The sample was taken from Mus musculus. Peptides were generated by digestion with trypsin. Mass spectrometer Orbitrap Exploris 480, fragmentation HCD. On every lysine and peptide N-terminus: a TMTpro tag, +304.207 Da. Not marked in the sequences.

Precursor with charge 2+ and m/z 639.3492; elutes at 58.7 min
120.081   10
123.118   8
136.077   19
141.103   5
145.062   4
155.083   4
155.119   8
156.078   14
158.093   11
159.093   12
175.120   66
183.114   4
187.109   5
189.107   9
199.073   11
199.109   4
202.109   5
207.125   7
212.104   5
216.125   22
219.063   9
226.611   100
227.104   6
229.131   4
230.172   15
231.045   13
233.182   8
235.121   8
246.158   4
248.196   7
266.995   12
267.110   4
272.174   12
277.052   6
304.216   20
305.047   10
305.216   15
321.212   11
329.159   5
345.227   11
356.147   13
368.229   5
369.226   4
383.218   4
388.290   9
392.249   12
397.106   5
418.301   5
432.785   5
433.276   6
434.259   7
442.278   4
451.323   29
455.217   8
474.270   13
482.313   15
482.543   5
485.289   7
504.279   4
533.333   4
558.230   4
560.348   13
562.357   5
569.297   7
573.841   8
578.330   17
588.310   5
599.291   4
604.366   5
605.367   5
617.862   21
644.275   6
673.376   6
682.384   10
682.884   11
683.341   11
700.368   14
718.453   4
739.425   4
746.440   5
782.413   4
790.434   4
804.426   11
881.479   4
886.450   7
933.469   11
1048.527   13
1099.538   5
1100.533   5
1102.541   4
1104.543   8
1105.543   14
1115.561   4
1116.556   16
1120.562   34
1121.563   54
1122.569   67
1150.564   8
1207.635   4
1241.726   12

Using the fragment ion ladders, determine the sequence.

The precursor appears at m/z 639.3492 with charge 2+; its neutral mass is 1276.684 Da.

y series, C-terminal residue first, counted from water plus a proton (19.018):
y1 175.120: +156.102 = R
y2 246.158: +71.038 = A
y3 345.227: +99.069 = V
y4 474.270: +129.043 = E
y6 700.368: +226.098 = a gap that could be E + P
y7 886.450: +186.082 = W
From the last y ion to the intact peptide (MH+): 391.24 = S with the terminal +304.21

The b series goes from the N-terminus, and its starting value is a proton (1.007):
b1 392.249: +391.242 = S with the terminal +304.21
b2 578.330: +186.081 = W
b4 804.426: +226.096 = a gap that could be E + P
b5 933.469: +129.043 = E
Mass difference, last b ion to MH+ minus H2O: 326.21 = unidentified residues

The steps fix SW[226.096 Da]EVAR, where a mass stands for residues that they leave open.

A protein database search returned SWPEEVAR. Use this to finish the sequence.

226.096: PE, 226.095 by calculation
Whole peptide: calculated 1276.674 Da, measured 1276.684.

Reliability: 99%
Annotation:
175.120 y(1)
246.158 y(2)
345.227 y(3)
474.270 y(4)
700.368 y(6)
886.450 y(7)
392.249 b(1)
578.330 b(2)
804.426 b(4)
933.469 b(5)
158.093 y(1)-17
229.131 y(2)-17
683.341 y(6)-17
159.093 imm(W)
305.216 intact tag